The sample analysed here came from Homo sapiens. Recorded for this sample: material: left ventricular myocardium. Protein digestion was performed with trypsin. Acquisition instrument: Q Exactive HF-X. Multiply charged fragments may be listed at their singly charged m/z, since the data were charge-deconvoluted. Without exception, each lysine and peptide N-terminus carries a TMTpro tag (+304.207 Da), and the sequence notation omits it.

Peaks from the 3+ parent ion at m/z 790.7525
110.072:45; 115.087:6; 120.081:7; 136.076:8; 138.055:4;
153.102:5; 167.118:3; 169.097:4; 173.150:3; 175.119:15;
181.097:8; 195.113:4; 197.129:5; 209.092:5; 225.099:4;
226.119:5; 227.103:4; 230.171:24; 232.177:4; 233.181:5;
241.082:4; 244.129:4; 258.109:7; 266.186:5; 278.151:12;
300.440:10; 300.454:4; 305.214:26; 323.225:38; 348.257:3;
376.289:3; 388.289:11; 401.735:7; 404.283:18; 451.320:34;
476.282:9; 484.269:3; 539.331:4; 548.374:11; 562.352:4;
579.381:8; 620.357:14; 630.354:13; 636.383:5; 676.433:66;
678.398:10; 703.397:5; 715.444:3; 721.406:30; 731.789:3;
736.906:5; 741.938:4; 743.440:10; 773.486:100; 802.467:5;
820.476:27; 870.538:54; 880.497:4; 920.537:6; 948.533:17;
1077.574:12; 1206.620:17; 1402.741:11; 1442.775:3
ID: VSETVQEELT(+79.97)PPPQK
Reliability: high
Mods: phosphorylation on T10; Bonds covered: 12 of 14; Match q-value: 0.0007
Assigned peaks:
451.320,y1
579.381,y2
676.433,y3
773.486,y4
870.538,y5
404.283,b1
620.357,b3
721.406,b4
820.476,b5
948.533,b6
1077.574,b7
1206.620,b8
562.352,y2-NH3
703.397,b4-H2O
802.467,b5-H2O
1402.741,b10-H3PO4
376.289,a1
920.537,a6
167.118,PP-CO internal
195.113,PP internal
226.119,PQ internal
258.109,QE internal
305.214,tag ion